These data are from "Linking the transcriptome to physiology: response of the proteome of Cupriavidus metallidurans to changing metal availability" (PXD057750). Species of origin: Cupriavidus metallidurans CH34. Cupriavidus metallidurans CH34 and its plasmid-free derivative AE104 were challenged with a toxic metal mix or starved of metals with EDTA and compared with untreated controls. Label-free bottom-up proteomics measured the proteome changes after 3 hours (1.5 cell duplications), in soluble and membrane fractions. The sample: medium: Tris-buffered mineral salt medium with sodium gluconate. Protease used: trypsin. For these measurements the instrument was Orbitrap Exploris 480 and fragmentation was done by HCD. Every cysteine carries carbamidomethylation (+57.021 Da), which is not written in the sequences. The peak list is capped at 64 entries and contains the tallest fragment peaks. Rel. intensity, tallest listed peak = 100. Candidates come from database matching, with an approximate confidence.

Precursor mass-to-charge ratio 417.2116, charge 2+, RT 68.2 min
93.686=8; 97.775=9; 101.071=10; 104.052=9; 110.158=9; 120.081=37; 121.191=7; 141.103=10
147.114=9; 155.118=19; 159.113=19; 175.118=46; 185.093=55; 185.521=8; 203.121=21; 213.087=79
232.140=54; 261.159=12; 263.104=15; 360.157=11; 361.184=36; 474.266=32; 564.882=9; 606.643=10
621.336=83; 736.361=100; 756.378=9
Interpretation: PDFIEGR [very strong, 99%]
Molecular formula: C37H56N10O12
Theoretical neutral mass: 832.4079 Da
Precursor mass error: +0.9 ppm
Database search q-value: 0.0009
From protein: HPr kinase/phosphorylase (hprK, Q1LRP1)
Protein positions: 194-200
Taxon: Cupriavidus metallidurans
Order not shown by the fragments: none
Fragment matches:
imm(F): 120.08
y1: 175.12
a2: 185.09
b2: 213.09
y2: 232.14
FI internal: 261.16
DF internal: 263.10
b3: 360.16
y3: 361.18
y4: 474.27
y5: 621.34
y6: 736.36